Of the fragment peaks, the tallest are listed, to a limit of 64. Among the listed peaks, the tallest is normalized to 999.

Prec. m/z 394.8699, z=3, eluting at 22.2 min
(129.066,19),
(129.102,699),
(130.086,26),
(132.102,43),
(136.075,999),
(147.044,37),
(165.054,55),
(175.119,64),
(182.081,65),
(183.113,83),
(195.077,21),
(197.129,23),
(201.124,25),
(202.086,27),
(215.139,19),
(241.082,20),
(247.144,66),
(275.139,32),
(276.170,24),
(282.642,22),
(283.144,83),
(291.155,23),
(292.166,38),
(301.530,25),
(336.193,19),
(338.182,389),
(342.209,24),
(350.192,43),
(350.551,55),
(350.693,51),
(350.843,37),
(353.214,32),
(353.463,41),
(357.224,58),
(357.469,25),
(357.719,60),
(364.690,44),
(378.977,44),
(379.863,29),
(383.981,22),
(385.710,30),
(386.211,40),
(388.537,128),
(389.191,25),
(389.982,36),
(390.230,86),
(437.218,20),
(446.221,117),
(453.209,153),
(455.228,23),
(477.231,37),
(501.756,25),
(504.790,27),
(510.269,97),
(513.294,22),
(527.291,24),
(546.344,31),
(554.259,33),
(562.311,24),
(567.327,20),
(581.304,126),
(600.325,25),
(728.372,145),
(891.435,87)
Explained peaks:
Y immonium	136.075
y1	175.119
b2-NH3	275.139
int. FK	276.170
y4-NH3²⁺	282.642
y4²⁺	291.155
b2	292.166
y2	338.182
y5²⁺	364.690
prec-NH3³⁺	389.191
b3-H2O	437.218
y6²⁺	446.221
y3	453.209
b3	455.228
y7-NH3²⁺	501.756
y7²⁺	510.269
int. YFKD	554.259
int. KYFK	567.327
y4	581.304
y5	728.372
y6	891.435
Match: YKYFKDYR (confidence 99%)
Mods: none
Mass error: +0.8 ppm
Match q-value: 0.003
Source protein: Mitochondrial import inner membrane translocase subunit TIM50 (TIMM50, Q3ZCQ8)
Location: 116-123
Precursor neutral mass: 1181.588 Da
Order not shown by the fragments: none

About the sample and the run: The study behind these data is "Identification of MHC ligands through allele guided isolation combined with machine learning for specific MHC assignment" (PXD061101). Species of origin: Homo sapiens. Sample details: strain: LP-1; material: cell line MHC class I immunopeptides; extract: sequential acetonitrile elution (mix). No digest: the peptides were measured without adding a protease. Fragment spectra were generated by HCD and measured on Q Exactive.